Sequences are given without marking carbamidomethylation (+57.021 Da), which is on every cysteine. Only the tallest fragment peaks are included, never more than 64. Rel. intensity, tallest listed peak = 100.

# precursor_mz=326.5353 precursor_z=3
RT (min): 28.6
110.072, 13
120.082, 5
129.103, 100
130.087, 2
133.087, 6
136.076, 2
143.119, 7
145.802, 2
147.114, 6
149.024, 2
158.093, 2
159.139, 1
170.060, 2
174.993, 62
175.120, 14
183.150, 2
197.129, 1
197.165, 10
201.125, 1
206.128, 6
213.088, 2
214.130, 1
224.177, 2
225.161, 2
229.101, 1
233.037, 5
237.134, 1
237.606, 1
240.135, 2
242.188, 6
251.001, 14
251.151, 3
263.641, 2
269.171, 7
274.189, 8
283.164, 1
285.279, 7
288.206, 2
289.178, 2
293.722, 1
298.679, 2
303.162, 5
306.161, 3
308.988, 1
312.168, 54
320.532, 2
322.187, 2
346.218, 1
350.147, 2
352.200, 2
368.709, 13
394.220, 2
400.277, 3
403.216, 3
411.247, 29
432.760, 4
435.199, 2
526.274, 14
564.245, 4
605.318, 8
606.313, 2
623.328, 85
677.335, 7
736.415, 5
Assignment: LKIPDHVR
Confidence: 0.99
Next best: none in contention
Mods: none; Theoretical neutral mass: 976.5818 Da; Error: +2.3 ppm; Bonds covered: 7 of 7; Protein's organism: Homo sapiens; Measured neutral mass: 976.584 Da; Order not fixed by the main ion series: none
Fragment ions: 175.12 [y1] | 274.19 [y2] | 411.25 [y3] | 206.13 [y3++] | 526.27 [y4] | 263.64 [y4++] | 623.33 [y5] | 312.17 [y5++] | 736.42 [y6] | 368.71 [y6++] | 432.76 [y7++] | 242.19 [b2] | 158.09 [y1-NH3] | 394.22 [y3-NH3] | 605.32 [y5-H2O] | 303.16 [y5-H2O++] | 224.18 [b2-H2O] | 225.16 [b2-NH3] | 320.53 [parent-H2O+++] | 213.09 [int(PD)] | 237.13 [int(HV)] | 350.15 [int(PDH)] | 110.07 [imm(H)]

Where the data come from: The sample was obtained from Homo sapiens. Digest: trypsin. Peptides were fragmented with HCD.